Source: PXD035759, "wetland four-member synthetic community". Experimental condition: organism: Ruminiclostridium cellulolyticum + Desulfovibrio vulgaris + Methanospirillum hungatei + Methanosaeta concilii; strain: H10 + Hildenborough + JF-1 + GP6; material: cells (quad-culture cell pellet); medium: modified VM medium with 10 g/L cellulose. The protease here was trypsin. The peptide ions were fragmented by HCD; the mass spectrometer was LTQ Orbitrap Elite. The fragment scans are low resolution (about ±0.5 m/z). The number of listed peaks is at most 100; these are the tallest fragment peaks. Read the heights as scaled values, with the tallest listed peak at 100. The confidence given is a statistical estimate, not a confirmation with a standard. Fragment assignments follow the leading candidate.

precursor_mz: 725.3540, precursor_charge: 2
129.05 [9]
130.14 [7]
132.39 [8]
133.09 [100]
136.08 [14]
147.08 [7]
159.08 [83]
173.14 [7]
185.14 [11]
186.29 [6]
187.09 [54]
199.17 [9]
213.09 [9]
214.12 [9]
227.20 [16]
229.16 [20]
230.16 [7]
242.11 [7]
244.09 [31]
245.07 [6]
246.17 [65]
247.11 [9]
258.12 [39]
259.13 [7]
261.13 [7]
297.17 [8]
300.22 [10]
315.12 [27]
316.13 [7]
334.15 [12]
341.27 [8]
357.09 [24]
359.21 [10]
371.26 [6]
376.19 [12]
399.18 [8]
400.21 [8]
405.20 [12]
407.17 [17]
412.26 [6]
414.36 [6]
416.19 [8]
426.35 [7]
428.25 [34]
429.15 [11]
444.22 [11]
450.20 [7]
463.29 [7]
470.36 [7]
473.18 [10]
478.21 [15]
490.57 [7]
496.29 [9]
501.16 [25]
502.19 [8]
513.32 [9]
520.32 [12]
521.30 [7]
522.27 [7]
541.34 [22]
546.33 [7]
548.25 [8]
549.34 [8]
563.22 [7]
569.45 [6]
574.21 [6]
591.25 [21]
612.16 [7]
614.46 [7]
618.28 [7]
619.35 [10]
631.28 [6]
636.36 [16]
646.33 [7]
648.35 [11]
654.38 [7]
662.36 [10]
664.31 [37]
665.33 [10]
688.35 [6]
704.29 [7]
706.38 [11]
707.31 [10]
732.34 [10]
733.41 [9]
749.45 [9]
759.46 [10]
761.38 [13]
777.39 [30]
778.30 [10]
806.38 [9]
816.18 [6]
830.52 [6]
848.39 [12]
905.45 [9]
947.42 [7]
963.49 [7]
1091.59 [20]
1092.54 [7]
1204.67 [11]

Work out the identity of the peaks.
{"y1": 133.09, "y2": 246.17, "y3": 359.21, "b2": 187.09, "b3": 258.12, "b4": 444.22, "b5": 501.16, "b6": 664.31, "b7": 777.39, "b8": 848.39, "b9": 963.49, "b10": 1091.59, "b11": 1204.67, "y2-17": 229.16, "y3-18": 341.27, "y4-17": 470.36, "b4-18": 426.35, "b6-18": 646.33, "b7-18": 759.46, "b8-18": 830.52, "a4": 416.19, "a5": 473.18, "imm. Y": 136.08, "b5 iso1": 502.19, "b6 iso1": 665.33, "b7 iso1": 778.30, "b10 iso1": 1092.54}

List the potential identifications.
DAAWGYIADQILN (prob. 99%)

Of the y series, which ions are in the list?
y1, y2 and y3.